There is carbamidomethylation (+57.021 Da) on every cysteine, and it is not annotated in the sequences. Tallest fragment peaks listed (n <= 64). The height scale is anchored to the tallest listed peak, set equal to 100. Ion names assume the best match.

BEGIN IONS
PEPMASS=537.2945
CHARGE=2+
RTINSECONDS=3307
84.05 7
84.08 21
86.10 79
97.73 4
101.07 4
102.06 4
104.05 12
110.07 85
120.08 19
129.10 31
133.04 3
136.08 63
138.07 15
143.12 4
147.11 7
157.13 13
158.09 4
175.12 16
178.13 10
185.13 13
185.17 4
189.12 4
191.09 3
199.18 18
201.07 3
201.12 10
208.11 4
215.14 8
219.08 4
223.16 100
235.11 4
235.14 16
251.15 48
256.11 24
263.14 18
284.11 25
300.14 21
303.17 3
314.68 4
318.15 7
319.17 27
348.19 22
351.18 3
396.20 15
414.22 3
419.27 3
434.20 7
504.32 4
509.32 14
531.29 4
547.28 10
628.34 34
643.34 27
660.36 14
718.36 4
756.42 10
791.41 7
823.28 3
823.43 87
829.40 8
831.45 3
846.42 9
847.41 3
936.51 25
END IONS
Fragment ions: 223.16 -> a2, 823.43 -> y7, 110.07 -> Imm-H, 86.10 -> Imm-L/I, 136.08 -> Imm-Y, 251.15 -> b2, 643.34 -> y6-NH3, 319.17 -> y3, 936.51 -> y8, 175.12 -> y1, 396.20 -> b3-H2O, 660.36 -> y6, 547.28 -> y5, 434.20 -> y4, 158.09 -> y1-NH3, 414.22 -> b3
Ranking:
* HIYLLDSGR: 0.99
Modifications: none; Elemental formula: C48H76N14O14; Calculated mass: 1072.5665 Da; Mass error: +7.4 ppm; Cleavages seen: 7 of 8; Measured neutral mass: 1072.574 Da

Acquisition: The specimen is from Nematostella vectensis. Experimental condition: material: whole polyps (3 females pooled); strain: North Carolina population; treatment: control (20 °C, normal conditions). For digestion, trypsin was used. Acquired on Q Exactive with HCD.